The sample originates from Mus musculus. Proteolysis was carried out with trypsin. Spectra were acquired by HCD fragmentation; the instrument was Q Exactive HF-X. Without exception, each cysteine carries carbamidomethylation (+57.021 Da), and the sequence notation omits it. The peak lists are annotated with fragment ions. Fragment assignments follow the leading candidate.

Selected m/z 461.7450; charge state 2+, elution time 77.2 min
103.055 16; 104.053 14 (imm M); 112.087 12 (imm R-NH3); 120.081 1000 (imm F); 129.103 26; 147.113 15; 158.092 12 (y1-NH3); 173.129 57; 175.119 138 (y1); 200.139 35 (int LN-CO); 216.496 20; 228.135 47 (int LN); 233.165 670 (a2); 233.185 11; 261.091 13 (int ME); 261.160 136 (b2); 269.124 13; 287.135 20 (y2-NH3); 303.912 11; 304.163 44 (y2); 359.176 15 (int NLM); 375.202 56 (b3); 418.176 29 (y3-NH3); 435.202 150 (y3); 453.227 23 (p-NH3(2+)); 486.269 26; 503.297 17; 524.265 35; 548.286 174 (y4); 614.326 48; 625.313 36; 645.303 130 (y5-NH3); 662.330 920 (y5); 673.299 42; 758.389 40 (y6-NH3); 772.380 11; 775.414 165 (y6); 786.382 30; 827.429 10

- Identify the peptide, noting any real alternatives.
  {"FLNLMER": "99%"}
Probable co-eluting peptide: RISEQFTAMFR [z=3] - b4 486.27, y4 524.27, b5 614.33, y5 625.31, y6 772.38